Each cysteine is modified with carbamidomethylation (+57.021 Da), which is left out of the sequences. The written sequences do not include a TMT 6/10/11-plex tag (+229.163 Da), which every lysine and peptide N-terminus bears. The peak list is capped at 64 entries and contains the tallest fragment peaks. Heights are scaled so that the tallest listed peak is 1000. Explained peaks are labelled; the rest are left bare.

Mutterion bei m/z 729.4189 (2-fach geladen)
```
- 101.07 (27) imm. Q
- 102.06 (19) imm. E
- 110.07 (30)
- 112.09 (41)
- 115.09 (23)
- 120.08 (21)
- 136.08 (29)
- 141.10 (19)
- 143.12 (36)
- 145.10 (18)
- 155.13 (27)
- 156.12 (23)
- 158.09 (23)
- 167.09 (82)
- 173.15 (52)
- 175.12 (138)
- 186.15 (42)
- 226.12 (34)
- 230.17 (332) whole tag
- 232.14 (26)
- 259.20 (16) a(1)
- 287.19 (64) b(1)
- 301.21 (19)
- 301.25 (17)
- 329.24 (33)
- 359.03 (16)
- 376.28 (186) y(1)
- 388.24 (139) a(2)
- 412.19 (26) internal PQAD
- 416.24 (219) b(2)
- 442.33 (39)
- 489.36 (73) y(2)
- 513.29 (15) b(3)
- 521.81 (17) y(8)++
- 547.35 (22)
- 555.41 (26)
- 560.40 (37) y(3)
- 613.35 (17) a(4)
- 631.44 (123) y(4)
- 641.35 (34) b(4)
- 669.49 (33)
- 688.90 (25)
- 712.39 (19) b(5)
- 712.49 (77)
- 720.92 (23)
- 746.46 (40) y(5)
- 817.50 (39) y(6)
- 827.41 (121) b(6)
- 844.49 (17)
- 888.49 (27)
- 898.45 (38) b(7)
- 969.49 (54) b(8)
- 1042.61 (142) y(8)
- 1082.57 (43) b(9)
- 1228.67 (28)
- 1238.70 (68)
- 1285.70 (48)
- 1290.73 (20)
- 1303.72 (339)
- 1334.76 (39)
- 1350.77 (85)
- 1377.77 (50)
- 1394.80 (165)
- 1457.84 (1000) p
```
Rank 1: GEPQADAALK (confidence 99%)
PTMs: only the fixed ones | Cleavages seen: 9 of 9 | Protein: Glutamate--tRNA ligase (gltX, Q0K926) | Position in protein: 372-381 | Organism: Cupriavidus necator | Stretches of unproven order: none

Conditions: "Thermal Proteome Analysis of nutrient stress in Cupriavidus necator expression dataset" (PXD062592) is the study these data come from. This one is from Cupriavidus necator H16. Conditions of this sample: strain: H16; material: cells. Digestion protease: trypsin. Run on Q Exactive. The software merged each recognised isotope cluster into one peak at charge 1.